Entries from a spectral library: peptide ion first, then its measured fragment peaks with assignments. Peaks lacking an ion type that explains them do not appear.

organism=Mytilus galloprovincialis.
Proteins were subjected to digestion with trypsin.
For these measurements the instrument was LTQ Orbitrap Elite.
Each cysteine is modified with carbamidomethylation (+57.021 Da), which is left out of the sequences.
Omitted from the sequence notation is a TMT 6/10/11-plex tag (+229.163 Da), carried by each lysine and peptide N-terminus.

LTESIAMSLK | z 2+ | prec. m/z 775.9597
[230.169 1.00] <tag ion>; [300.116 0.03] <int(TES-H2O)>; [315.256 0.23] <a1>; [318.127 0.05] <int(TES)>; [343.252 0.22] <b1>
[376.273 0.18] <y1>; [416.304 0.04] <a2>; [444.298 0.14] <b2>; [489.356 0.10] <y2>; [545.346 0.06] <a3>
[573.340 0.24] <b3>; [576.386 0.10] <y3>; [632.377 0.04] <a4>; [642.355 0.04] <b4-H2O>; [660.371 0.32] <b4>
[707.427 0.10] <y4>; [745.456 0.08] <a5>; [755.440 0.05] <b5-H2O>; [773.454 0.16] <b5>; [778.466 0.09] <y5>
[844.491 0.20] <b6>; [975.528 0.12] <b7>; [1062.556 0.06] <b8>
Reliability: confident

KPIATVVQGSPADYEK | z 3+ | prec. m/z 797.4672
[136.075 0.04] <immonium Y>; [141.102 0.08] <int(PA-CO)>; [169.097 0.04] <int(PA)>; [183.149 0.04] <int(PI-CO)>; [201.123 0.06] <int(TV)>
[211.144 0.03] <int(PI)>; [228.134 0.05] <int(VQ)>; [230.170 0.63] <tag ion>; [273.119 0.03] <int(QGS)>; [282.181 0.04] <int(PIA)>
[284.123 0.17] <int(PAD)>; [285.155 0.03] <int(VQG)>; [294.217 0.03] <b1^2>; [371.155 0.06] <int(SPAD)>; [376.275 0.31] <y1>
[383.228 0.03] <int(PIAT)>; [505.317 0.18] <y2>; [559.431 0.14] <a1>; [587.427 0.46] <b1>; [668.380 0.36] <y3>
[676.934 0.02] <b9^2>; [769.569 0.19] <a3>; [783.407 0.33] <y4>; [840.603 0.09] <a4>; [854.443 0.24] <y5>
[868.600 0.47] <b4>; [941.650 0.28] <a5>; [951.496 0.42] <y6>; [951.631 0.20] <b5-H2O>; [969.648 1.00] <b5>
[1038.531 0.05] <y7>; [1040.724 0.33] <a6>; [1050.702 0.07] <b6-H2O>; [1068.716 0.61] <b6>; [1095.552 0.16] <y8>
[1167.783 0.25] <b7>; [1206.583 0.08] <y9-NH3>
Reliability: confident